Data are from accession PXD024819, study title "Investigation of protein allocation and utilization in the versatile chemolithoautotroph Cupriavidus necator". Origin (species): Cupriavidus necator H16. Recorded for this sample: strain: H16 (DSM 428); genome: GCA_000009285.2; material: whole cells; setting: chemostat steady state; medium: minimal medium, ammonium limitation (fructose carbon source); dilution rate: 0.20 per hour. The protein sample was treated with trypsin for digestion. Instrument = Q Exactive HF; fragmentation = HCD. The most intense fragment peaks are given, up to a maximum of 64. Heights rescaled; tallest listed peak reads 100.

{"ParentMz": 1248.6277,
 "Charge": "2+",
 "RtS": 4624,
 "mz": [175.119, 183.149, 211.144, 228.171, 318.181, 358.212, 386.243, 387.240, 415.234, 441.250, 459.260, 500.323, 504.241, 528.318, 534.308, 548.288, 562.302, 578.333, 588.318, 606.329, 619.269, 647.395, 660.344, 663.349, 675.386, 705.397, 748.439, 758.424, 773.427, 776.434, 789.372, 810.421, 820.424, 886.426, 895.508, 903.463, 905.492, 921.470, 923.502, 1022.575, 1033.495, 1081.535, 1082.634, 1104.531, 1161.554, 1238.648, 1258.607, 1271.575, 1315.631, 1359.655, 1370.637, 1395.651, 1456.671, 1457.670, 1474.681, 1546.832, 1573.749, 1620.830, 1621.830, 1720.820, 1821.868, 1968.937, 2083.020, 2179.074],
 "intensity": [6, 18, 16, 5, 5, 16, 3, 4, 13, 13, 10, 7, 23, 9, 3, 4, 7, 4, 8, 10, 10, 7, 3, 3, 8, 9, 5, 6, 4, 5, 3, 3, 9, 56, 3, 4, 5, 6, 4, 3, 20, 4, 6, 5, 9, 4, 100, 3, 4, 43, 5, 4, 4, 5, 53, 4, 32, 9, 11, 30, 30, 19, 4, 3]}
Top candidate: FGLPIFTFVDTPGAFPGIDAEER
Est. probability: 0.99
Theoretical neutral mass: 2495.2373 Da
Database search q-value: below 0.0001
Neutral mass: 2495.241 Da
Stretches of unproven order: F1-L3, G17-I18, A20-E22
Interpreted peaks: y12 at 1258.61 | y8 at 886.43 | y14 at 1474.68 | y13 at 1359.66 | y15 at 1573.75 | y16 at 1720.82 | y17 at 1821.87 | y4 at 504.24 | y9 at 1033.50 | y18 at 1968.94 | internal LP-CO at 183.15 | internal PIF at 358.21 | internal LP at 211.14 | b4 at 415.23 | internal PIFT at 459.26 | internal PIFTF at 606.33 | y5 at 619.27 | y11 at 1161.55 | b5 at 528.32 | internal PIFTFV at 705.40 | b6 at 675.39 | a5 at 500.32 | a6 at 647.40 | y1 at 175.12 | b7-H2O at 758.42 | b7 at 776.43 | y10 at 1104.53 | b8-H2O at 905.49 | y14-H2O iso1 at 1457.67 | a7 at 748.44 | b3 at 318.18 | a4 at 387.24 | b8 at 923.50 | y20-NH3++ at 1081.54 | y14-H2O at 1456.67 | b11 at 1238.65 | b9 at 1022.58 | y7 at 789.37 | a8 at 895.51 | y20 at 2179.07